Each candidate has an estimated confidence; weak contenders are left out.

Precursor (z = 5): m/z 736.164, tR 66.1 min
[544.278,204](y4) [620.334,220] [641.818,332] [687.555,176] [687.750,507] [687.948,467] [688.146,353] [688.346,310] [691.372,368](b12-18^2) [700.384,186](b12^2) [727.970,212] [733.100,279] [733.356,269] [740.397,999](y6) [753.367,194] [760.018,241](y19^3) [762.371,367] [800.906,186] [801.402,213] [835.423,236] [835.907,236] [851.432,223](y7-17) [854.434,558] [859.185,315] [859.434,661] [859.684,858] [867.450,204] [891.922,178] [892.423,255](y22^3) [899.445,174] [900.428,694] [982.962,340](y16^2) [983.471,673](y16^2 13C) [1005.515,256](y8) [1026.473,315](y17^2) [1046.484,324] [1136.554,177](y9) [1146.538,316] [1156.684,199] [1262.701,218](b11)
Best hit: (carb)-AEPHVLGRVFIHPESPSTGHYWMHQPVSFYK, 0.90
Mods: carbamylation on the N-terminus
Formula: C171H242N46O44S
Theoretical neutral mass: 3675.7834 Da
Backbone bonds with an ion: 9 of 30
Protein's organism: Homo sapiens
Observed mass: 3675.784 Da

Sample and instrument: Organism: Homo sapiens. Conditions of this sample: strain: U2OS; treatment: hydroxyurea; time: 24 h; extract: His10-SUMO-2 conjugate purification (denaturing). The protease here was trypsin. The data were collected using HCD fragmentation.